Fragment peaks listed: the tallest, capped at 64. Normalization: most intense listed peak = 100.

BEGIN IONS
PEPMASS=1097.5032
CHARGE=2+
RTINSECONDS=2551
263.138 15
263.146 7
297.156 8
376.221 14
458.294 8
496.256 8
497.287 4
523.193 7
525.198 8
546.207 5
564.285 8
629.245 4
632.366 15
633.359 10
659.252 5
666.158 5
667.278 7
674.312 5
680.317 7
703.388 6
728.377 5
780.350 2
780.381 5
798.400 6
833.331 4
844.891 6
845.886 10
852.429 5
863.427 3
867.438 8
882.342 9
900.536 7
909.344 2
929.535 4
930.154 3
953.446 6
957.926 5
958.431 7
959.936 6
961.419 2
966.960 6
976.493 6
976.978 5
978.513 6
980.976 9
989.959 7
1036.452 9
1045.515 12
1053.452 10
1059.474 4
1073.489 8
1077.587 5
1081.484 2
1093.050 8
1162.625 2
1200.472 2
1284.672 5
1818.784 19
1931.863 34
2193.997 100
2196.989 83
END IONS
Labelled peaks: 263.138 y2 +PF | 376.221 y3 +I | 989.959 y18 2+ | 1073.489 b10 | 1818.784 b17 | 1931.863 b18 +I | 957.926 b18-NH3 2+ | 2193.997 precursor | 958.431 b18-NH3 2+ isotope
Candidate sequences:
1. SQPSGPRESFSADLDDEIPF, 60%
Neutral mass: 2192.992 Da

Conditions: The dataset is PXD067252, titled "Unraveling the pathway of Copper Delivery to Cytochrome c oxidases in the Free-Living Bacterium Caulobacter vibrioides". The sample was taken from Caulobacter vibrioides NA1000. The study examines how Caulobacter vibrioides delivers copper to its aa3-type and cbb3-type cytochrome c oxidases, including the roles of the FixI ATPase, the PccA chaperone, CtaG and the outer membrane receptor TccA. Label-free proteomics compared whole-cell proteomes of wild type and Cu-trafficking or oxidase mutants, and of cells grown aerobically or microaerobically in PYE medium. Sample details: strain: NA1000; material: whole cells. Digestion protease: trypsin. Spectrometer: timsTOF Pro.